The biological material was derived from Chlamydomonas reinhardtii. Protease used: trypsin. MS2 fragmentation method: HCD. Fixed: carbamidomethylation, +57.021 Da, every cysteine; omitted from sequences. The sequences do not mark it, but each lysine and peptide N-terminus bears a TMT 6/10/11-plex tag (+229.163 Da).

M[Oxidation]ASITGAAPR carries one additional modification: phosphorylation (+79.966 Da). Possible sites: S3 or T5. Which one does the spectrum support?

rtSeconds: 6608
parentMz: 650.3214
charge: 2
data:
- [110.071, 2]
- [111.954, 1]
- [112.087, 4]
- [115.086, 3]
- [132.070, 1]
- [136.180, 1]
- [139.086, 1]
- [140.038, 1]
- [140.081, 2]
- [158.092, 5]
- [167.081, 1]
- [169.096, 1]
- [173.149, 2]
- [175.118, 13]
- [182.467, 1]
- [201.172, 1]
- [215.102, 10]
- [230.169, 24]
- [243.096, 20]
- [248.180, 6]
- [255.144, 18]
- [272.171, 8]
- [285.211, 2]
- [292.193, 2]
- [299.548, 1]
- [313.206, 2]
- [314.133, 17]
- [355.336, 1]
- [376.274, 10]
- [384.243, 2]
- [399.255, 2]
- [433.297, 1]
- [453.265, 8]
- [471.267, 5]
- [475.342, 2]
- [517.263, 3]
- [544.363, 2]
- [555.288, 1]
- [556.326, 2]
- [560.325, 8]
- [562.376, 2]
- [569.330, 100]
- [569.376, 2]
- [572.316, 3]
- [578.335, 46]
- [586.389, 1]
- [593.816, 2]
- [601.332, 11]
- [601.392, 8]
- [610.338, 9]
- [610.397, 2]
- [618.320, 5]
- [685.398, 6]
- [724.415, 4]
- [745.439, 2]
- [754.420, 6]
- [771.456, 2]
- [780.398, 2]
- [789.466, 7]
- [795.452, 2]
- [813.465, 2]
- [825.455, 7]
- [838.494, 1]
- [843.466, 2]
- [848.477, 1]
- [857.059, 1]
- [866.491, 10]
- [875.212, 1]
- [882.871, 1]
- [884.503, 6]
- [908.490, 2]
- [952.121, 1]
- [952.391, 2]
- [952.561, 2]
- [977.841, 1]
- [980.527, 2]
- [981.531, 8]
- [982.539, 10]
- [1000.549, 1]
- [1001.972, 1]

The modification must be on S3, not on T5, to fit y6 at 572.316 and y7 at 685.398. The location is S3: M[Oxidation]AS[Phospho]ITGAAPR.

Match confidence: 0.99
Matched peaks: 112.087 is immonium R-NH3; 158.092 is y1-NH3; 175.118 is y1; 230.169 is whole tag; 255.144 is y2-NH3; 272.171 is y2; 384.243 is b2-CH4SO; 471.267 is y5; 517.263 is b3-H3PO4; 555.288 is y6-NH3; 572.316 is y6; 601.332 is precursor-H3PO4²⁺; 618.320 is precursor-CH4SO²⁺; 685.398 is y7; 754.420 is y8-H3PO4; 825.455 is y9-H3PO4